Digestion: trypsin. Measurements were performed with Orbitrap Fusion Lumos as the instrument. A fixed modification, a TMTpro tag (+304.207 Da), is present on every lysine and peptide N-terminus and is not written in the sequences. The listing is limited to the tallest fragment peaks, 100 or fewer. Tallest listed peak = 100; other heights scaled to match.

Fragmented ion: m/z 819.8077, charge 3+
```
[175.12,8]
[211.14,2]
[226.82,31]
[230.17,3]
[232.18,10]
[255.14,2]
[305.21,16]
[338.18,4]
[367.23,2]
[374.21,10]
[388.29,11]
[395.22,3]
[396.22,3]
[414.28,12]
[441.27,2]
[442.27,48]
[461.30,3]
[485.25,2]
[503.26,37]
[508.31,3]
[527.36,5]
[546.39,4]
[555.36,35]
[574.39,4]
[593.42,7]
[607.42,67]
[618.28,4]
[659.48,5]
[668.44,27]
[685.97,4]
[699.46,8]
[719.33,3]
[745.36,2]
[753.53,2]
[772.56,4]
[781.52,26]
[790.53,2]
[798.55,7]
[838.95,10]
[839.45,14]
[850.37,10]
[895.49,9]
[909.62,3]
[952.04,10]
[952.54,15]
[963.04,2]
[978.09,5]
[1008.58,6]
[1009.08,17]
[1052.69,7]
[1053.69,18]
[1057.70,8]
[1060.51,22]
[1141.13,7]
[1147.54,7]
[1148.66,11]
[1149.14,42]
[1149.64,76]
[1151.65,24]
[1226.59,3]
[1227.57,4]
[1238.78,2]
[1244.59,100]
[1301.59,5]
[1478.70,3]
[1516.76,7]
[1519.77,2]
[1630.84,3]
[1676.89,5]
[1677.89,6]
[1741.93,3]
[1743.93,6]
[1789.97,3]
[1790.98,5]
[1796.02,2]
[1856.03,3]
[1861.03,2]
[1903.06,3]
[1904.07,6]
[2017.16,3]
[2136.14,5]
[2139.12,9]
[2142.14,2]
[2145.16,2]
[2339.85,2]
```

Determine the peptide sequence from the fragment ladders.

For precursor m/z 819.8077 and charge 3+: neutral mass 2456.401 Da.

y ions: C-terminus first, starting mass water plus a proton (19.018):
y1 175.12: +156.10 = R
y3 374.21: +199.09 = maybe A + Q; order not shown
y4 503.26: +129.05 = E
y5 618.28: +115.02 = D
y6 719.33: +101.05 = T
y7 850.37: +131.04 = M
y9 1060.51: +210.14 = maybe L/I + P; order not shown
y10 1147.54: +87.03 = S
y11 1244.59: +97.05 = P
y12 1676.89: +432.30 = K(+304.21)
y13 1789.97: +113.08 = L/I
y14 1903.06: +113.09 = L/I
Remainder from the last y ion to MH+: 554.35 = maybe H + L/I, after taking off the terminal +304.21; order not shown

b-ion ladder, read starting at the N-terminus, from a single proton (1.007):
b1 442.27: +441.26 = H with the terminal +304.21
b2 555.36: +113.09 = L/I
b3 668.44: +113.08 = L/I
b4 781.52: +113.08 = L/I

Partial sequence: HLLLKPS[210.14 Da]MTDE[199.09 Da]R. Each L may be isoleucine.

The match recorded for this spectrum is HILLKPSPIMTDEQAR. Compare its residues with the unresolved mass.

PI accounts for the 210.14 gap (calc. 210.137).
QA accounts for the 199.09 gap (calc. 199.096).
The whole peptide comes to 2456.407 Da, against 2456.401 measured.

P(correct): 0.99
Annotated peaks: y1 at 175.12, internal-PI at 211.14, cleaved tag at 305.21, y3 at 374.21, a1 at 414.28, b1 at 442.27, y4-H2O at 485.25, y4 at 503.26, a2 at 527.36, internal-LK at 546.39, b2 at 555.36, b5(2+) at 607.42, y5 at 618.28, internal-LLK at 659.48, b3 at 668.44, b7(2+) at 699.46, y6 at 719.33, a4 at 753.53, internal-ILLK at 772.56, b4 at 781.52, y12(2+) at 838.95, y12(2+) isotope at 839.45, y7 at 850.37, y13(2+) at 895.49, y14(2+) at 952.04, y14(2+) isotope at 952.54, b12(2+) at 978.09, y15(2+) at 1008.58, y9 at 1060.51, y10 at 1147.54, y11-H2O at 1226.59, y11-NH3 at 1227.57, y11 at 1244.59, y12 at 1676.89, y12 isotope at 1677.89, y13 at 1789.97, y13 isotope at 1790.98, y14 at 1903.06, y14 isotope at 1904.07